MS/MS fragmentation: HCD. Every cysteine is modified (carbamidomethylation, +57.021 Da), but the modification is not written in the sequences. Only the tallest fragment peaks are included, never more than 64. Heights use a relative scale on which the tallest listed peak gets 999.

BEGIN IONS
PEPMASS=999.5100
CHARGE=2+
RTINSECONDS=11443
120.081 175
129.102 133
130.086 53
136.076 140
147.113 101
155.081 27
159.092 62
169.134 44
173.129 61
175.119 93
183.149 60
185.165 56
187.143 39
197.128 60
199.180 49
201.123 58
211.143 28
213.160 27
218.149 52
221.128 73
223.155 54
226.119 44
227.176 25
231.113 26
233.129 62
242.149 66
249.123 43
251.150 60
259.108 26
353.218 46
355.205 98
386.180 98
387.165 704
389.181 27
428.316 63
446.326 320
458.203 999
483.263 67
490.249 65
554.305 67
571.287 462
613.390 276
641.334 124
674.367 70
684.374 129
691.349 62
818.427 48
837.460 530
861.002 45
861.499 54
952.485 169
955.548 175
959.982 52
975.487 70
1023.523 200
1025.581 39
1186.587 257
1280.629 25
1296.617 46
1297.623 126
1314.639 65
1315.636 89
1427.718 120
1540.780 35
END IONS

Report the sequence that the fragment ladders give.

A neutral mass of 1997.005 Da follows from the precursor at m/z 999.5100 with charge 2+.

y ladder (C-terminus first), start = water + proton (19.018):
y1 147.113: +128.095 = K
y2 218.149: +71.036 = A
y3 355.205: +137.056 = H
y4 483.263: +128.058 = Q
y5 554.305: +71.042 = A
y6 641.334: +87.029 = S
y8 837.460: +196.126 = a gap that fits P + V (order open)
y9 952.485: +115.025 = D
y10 1023.523: +71.038 = A
y11 1186.587: +163.064 = Y
y12 1314.639: +128.052 = Q
y13 1427.718: +113.079 = L/I
Remaining mass between the last y ion and MH+: 570.29 = a gap (residues unknown)

b series, reading in from the N-terminus, initial value a proton (1.007):
b2 259.108: +258.101 = possibly E + E
b3 387.165: +128.057 = Q
b4 458.203: +71.038 = A
b5 571.287: +113.084 = L/I
b6 684.374: +113.087 = L/I
b8 975.487: +291.113 = a gap that fits Q + Y (order open)

Combined: {258.101}QALLQYAD{196.126}SAQHAK. These steps give only the mass of each gap. I and L are not distinguished.

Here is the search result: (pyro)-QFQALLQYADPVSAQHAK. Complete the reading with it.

258.101 = (pyro)-QF (calculated 258.100)
196.126 = PV (calculated 196.121)
Total: 1997.001 Da calculated, 1997.005 Da from the precursor.

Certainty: 90%
Matched peaks: immonium F = 120.081; y_1-H2O = 129.102; y_1-NH3 = 130.086; immonium Y = 136.076; y_1 = 147.113; int(PV-CO) = 169.134; int(PV) = 197.128; int(LL-CO) = 199.180; y_2-NH3 = 201.123; y_2 = 218.149; int(LL) = 227.176; a_2 = 231.113; int(LQ) = 242.149; b_2 = 259.108; y_3 = 355.205; b_3 = 387.165; b_4 = 458.203; y_4 = 483.263; y_5 = 554.305; b_5 = 571.287; y_6 = 641.334; b_6 = 684.374; y_8 = 837.460; y_9 = 952.485; b_8 = 975.487; y_10 = 1023.523; y_11 = 1186.587; y_12-H2O = 1296.617; y_12-NH3 = 1297.623; y_12 = 1314.639; y_12 13C = 1315.636; y_13 = 1427.718